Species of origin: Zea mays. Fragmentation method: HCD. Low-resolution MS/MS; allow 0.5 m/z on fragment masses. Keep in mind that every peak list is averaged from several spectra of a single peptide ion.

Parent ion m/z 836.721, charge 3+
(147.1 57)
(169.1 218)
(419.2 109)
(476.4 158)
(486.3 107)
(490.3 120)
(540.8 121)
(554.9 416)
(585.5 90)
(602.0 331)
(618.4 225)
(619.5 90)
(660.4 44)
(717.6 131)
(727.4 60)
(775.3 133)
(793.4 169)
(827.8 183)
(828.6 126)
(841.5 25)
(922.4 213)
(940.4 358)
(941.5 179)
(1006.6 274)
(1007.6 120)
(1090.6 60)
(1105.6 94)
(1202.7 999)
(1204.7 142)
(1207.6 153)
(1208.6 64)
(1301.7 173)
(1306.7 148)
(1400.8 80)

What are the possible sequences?
EAPHDGADM[Oxidation]PAVVPVC[Carbamidomethyl]EVAAGGSQK
ID confidence: 99%

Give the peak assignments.
ion	m/z
y1	147.1
y4	419.2
y5	476.4
y7	618.4
y8	717.6
y10	1006.6
y11	1105.6
y12	1202.7
y12^2	602.0
y13	1301.7
y14	1400.8
b8	793.4
b9	940.4
b11^2	554.9
b12	1207.6
b13	1306.7
y15-H2O^2	727.4
b7-H2O	660.4
b8-H2O	775.3
b9-H2O	922.4
b11-H2O	1090.6
y7 iso1	619.5
b9 iso1	941.5
y10 iso1	1007.6
b12 iso1	1208.6

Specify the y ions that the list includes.
y1, y4, y5, y7, y8, y10, y11, y12, y13 and y14.

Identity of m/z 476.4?
m/z 476.4 = y5; the last 5 residues (GGSQK), charge 1+.

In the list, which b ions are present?
b8, b9, b11, b12 and b13.

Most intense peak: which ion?
The peak at m/z 1202.7 is assigned to y12, which represents the last 12 residues (PVCEVAAGGSQK), charge 1+.